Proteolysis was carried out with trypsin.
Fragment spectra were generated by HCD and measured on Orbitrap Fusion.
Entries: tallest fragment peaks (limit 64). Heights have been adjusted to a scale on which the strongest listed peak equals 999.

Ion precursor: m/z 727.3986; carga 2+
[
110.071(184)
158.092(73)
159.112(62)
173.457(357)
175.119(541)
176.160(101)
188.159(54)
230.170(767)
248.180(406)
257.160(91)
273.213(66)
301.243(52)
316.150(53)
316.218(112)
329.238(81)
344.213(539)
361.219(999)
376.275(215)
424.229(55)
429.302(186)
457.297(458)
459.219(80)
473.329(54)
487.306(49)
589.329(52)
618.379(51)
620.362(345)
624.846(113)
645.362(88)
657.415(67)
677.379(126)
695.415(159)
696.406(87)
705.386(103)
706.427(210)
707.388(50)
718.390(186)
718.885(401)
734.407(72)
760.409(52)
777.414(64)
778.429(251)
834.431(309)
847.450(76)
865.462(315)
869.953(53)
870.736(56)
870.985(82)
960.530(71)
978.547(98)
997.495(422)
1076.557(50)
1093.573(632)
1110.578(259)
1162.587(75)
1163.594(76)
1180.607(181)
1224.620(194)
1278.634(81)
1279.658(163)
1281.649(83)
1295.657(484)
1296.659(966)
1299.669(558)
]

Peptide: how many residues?
It has 11 residues.

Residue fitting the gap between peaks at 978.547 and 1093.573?
Gap of 115.026 observed, consistent with residue mass 115.027 for aspartate (D).

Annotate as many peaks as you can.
[(175.119, "y1"), (361.219, "y3"), (589.329, "y5"), (777.414, "y7"), (834.431, "y8"), (997.495, "y9"), (1110.578, "y10"), (344.213, "b1"), (457.297, "b2"), (620.362, "b3"), (677.379, "b4"), (778.429, "b5"), (865.462, "b6"), (978.547, "b7"), (1093.573, "b8"), (1180.607, "b9"), (158.092, "y1-NH3"), (257.160, "y2-NH3"), (459.219, "y4-NH3"), (847.450, "b6-H2O"), (960.530, "b7-H2O"), (1162.587, "b9-H2O"), (316.218, "a1"), (429.302, "a2"), (718.390, "parent-H2O²⁺"), (718.885, "parent-NH3²⁺"), (316.150, "internal SID"), (230.170, "tag ion"), (1163.594, "b9-H2O M+1")]

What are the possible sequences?
#1 (tmt)-NLYGTSIDSVR: 99%

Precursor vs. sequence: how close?
The calculated m/z comes out at 727.3961, for an error of +3.5 ppm.

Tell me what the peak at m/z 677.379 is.
Peak m/z 677.379 -> b4: the first 4 residues (NLYG), charge 1+.

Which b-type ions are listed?
b1, b2, b3, b4, b5, b6, b7, b8 and b9.

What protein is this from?
Protein PALS1 (PALS1, Q8N3R9), residues 554 to 564.